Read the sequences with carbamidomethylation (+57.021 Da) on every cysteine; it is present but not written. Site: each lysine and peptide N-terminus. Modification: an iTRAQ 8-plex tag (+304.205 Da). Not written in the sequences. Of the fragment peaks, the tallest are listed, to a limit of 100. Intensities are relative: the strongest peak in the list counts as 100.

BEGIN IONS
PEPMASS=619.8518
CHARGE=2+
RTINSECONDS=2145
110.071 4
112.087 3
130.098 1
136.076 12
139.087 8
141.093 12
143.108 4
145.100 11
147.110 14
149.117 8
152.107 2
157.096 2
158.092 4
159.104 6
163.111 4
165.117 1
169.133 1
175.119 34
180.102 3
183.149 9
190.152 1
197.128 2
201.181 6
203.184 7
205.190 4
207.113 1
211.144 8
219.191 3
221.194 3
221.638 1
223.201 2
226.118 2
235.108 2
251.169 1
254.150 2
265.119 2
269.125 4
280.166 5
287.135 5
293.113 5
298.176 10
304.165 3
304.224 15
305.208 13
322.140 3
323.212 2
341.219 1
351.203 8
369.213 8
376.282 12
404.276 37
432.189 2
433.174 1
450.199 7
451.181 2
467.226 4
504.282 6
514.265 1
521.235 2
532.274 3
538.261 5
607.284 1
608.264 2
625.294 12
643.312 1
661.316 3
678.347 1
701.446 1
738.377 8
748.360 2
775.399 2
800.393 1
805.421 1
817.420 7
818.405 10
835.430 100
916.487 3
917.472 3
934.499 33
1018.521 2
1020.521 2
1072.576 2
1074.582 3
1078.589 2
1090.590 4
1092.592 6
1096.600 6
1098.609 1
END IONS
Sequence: VPLSAYER - 0.99
PTMs: only the fixed ones | Formula: C49[13C]7H91N14[15N]O16 | Calculated monoisotopic mass: 1237.6973 Da | Matched intensity: 58% | Bonds covered: 7 of 7 | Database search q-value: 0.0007 | Precursor neutral mass: 1237.689 Da
Interpreted peaks: 175.119 [y1+ +R]; 304.165 [y2+ +E]; 467.226 [y3+ +Y]; 538.261 [y4+ +A]; 625.294 [y5+ +S]; 738.377 [y6+ +L]; 835.430 [y7+ +P]; 404.276 [b1+ +V]; 701.446 [b4+ +PLS]; 158.092 [y1-NH3+]; 287.135 [y2-NH3+]; 450.199 [y3-NH3+]; 521.235 [y4-NH3+]; 607.284 [y5-H2O+]; 608.264 [y5-NH3+]; 817.420 [y7-H2O+]; 818.405 [y7-NH3+]; 376.282 [a1+]; 183.149 [PL-CO internal]; 207.113 [AY-CO internal]; 211.144 [PL internal]; 235.108 [AY internal]; 265.119 [YE-CO internal]; 280.166 [PLS-H2O internal]; 293.113 [YE internal]; 298.176 [PLS internal]; 322.140 [SAY internal]; 369.213 [PLSA internal]; 451.181 [SAYE internal]; 532.274 [PLSAY internal]; 661.316 [PLSAYE internal]; 112.087 [imm. R-NH3]; 136.076 [imm. Y]

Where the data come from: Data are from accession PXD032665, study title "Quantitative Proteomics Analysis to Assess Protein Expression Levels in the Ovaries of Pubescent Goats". The sample originates from Capra hircus. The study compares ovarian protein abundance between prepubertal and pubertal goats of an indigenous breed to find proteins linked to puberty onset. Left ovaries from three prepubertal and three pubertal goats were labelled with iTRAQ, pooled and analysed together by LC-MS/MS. Sample conditions: strain: Anhui white goat; material: ovary; itraq mix: prepubertal and pubertal ovaries. The peptides come from proteins digested with trypsin. Spectrometer: Q Exactive HF.